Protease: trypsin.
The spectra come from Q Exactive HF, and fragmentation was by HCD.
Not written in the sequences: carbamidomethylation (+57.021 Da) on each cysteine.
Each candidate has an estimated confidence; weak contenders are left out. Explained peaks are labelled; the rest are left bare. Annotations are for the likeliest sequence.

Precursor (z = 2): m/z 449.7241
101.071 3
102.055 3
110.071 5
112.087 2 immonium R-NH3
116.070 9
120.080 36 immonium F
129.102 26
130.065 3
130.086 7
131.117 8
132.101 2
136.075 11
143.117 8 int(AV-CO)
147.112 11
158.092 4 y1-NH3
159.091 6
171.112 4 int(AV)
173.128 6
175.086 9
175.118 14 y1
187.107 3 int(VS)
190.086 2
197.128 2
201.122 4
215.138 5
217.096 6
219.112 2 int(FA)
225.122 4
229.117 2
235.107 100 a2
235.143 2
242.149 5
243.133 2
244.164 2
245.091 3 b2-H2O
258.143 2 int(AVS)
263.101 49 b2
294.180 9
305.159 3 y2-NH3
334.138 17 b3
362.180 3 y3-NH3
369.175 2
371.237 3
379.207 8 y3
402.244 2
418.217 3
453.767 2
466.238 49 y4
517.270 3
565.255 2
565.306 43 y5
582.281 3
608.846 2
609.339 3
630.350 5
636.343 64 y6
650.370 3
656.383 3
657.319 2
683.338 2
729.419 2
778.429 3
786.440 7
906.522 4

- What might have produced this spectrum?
  DFAVSGFR
Probability correct: 0.99